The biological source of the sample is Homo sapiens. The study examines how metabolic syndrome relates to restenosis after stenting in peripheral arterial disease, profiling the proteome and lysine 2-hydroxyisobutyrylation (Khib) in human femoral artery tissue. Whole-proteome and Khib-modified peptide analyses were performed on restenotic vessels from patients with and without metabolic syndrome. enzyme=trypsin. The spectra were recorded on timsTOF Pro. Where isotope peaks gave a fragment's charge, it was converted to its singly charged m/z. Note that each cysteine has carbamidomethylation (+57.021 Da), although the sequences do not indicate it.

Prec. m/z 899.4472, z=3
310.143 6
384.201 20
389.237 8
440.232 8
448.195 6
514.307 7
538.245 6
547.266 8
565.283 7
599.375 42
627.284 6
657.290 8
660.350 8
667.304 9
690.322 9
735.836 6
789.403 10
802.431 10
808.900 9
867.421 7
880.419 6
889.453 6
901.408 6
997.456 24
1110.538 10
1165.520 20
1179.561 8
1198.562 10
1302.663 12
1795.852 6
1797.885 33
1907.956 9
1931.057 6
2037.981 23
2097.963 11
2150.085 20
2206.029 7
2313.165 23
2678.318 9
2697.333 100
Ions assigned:
mz,ion
389.237,y3 +IEK
599.375,y5 +PL
1907.956,y16
2150.085,y18 +LE
2313.165,y19 +Y
384.201,b3 +VFH
547.266,b4 +Y
660.350,b5 +L
789.403,b6 +E
1198.562,b10
2097.963,b17
448.195,internal FHY
Top candidate: VFHYLETGNHWNIFHSDPLIEK
P(correct): 0.90
Chemical formula: C127H178N32O34 | Calculated mass: 2695.3183 Da | Precursor mass error: +0.5 ppm | Bonds covered: 7 of 21 | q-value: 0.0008 | Protein match: Complement C5 (C5, P01031) | Location: 1021-1042 | Taxon: Homo sapiens | Neutral mass: 2695.320 Da